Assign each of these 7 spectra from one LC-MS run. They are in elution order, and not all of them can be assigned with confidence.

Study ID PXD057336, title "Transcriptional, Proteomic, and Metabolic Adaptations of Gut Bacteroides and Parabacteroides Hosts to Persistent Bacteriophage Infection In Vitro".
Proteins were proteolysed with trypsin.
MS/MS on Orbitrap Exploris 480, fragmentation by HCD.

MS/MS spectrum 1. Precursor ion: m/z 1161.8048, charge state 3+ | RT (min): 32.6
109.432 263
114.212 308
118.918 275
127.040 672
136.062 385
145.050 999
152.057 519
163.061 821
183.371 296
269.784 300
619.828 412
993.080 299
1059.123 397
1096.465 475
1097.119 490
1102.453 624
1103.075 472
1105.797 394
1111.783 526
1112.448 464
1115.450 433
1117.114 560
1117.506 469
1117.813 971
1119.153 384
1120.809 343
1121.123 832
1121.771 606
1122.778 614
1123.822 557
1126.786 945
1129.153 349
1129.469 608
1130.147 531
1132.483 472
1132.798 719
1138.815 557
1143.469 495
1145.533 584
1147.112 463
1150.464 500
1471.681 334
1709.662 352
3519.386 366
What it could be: unidentified
Measured neutral mass: 3482.393 Da

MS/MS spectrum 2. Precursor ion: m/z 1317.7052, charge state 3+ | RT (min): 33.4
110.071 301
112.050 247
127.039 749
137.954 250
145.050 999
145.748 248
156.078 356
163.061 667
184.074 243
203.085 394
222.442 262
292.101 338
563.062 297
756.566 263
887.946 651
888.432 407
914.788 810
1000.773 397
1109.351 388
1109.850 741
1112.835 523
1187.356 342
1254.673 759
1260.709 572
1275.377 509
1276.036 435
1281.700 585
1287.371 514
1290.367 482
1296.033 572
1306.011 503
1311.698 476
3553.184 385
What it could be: no confident match
Measured neutral mass: 3950.094 Da

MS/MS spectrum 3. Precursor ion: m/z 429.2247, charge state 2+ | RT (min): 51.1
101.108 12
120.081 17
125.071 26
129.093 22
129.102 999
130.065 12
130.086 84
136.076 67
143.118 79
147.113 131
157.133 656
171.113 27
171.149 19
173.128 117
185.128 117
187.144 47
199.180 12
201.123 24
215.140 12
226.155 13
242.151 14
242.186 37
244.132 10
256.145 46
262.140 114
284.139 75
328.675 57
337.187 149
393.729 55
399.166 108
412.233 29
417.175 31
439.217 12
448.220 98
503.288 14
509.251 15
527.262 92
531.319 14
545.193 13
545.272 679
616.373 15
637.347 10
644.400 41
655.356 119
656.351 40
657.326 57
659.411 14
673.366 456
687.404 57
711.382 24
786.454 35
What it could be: no confident match
Measured neutral mass: 856.435 Da

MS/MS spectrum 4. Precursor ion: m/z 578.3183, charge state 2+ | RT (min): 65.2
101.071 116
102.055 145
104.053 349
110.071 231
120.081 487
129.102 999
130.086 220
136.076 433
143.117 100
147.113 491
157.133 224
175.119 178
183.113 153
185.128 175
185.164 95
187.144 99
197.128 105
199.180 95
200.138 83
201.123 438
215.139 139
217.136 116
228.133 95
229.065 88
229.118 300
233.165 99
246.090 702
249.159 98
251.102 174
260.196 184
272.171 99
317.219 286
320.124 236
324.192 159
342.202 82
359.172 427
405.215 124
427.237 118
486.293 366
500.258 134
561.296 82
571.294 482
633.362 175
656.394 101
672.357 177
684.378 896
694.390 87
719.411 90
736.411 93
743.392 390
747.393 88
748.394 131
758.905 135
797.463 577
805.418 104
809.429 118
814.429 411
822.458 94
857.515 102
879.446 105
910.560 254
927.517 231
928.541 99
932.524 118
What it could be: unknown
Measured neutral mass: 1154.622 Da
Some peaks fit a peptide that may have been co-isolated: MNILLANNPR, 2+, precursor 578.32. Ions: y1 175.119, b2 246.090, y2 272.171, b3 359.172, y4 500.258, y5 571.294, y6 684.378, y7 797.463

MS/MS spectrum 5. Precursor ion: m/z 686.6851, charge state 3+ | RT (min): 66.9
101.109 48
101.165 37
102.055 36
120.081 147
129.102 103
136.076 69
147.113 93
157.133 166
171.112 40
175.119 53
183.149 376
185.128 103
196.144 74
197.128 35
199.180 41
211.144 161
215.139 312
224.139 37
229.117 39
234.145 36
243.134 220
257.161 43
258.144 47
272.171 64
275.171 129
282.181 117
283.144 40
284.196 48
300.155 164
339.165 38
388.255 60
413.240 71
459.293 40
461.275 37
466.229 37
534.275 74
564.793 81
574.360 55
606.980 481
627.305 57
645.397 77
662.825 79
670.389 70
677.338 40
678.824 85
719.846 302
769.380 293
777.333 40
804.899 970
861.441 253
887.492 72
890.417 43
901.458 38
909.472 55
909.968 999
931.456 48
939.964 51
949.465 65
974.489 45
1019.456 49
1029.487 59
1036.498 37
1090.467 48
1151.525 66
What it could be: none found
Measured neutral mass: 2057.033 Da

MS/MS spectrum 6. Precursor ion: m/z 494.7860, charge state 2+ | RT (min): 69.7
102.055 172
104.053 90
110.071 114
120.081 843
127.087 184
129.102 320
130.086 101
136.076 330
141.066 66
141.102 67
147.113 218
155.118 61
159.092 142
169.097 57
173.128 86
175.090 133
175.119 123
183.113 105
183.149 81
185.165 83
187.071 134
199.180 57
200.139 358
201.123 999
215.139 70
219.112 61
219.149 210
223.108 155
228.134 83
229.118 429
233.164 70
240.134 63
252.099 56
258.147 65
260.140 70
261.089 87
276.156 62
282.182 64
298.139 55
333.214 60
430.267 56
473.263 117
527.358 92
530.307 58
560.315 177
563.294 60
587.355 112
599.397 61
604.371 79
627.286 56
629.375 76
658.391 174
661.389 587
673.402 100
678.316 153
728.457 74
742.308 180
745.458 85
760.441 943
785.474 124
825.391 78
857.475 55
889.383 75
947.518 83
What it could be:
1) DLVGSIASVK [fairly confident, 85%]
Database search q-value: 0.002
Measured neutral mass: 987.557 Da
Explained peaks:
102.055 172 ?
104.053 90 ?
110.071 114 ?
120.081 843 ?
127.087 184 ?
129.102 320 y1-H2O
130.086 101 y1-NH3
136.076 330 ?
141.066 66 ?
141.102 67 ?
147.113 218 y1
155.118 61 ?
159.092 142 ?
169.097 57 ?
173.128 86 ?
175.090 133 ?
175.119 123 ?
183.113 105 ?
183.149 81 ?
185.165 83 ?
187.071 134 ?
199.180 57 ?
200.139 358 ?
201.123 999 a2
215.139 70 ?
219.112 61 ?
219.149 210 ?
223.108 155 ?
228.134 83 ?
229.118 429 b2
233.164 70 ?
240.134 63 internal GSI-H2O
252.099 56 ?
258.147 65 internal GSI
260.140 70 ?
261.089 87 ?
276.156 62 ?
282.182 64 ?
298.139 55 ?
333.214 60 y3
430.267 56 ?
473.263 117 ?
527.358 92 ?
530.307 58 ?
560.315 177 ?
563.294 60 ?
587.355 112 ?
599.397 61 ?
604.371 79 y6
627.286 56 ?
629.375 76 ?
658.391 174 ?
661.389 587 y7
673.402 100 ?
678.316 153 ?
728.457 74 ?
742.308 180 ?
745.458 85 ?
760.441 943 ?
785.474 124 ?
825.391 78 ?
857.475 55 ?
889.383 75 ?
947.518 83 ?

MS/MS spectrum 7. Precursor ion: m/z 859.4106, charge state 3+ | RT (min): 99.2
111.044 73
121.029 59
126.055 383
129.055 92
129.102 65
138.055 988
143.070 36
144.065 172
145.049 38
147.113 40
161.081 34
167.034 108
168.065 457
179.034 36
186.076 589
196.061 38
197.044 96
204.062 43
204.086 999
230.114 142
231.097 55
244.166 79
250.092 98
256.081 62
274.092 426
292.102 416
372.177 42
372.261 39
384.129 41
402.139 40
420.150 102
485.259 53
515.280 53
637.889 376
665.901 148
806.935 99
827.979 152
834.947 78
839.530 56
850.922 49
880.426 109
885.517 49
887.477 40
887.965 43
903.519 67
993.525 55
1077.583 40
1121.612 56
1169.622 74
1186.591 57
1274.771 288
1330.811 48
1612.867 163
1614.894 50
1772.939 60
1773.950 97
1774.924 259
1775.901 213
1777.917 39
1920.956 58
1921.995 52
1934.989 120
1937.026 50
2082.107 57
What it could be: unassigned
Measured neutral mass: 2575.210 Da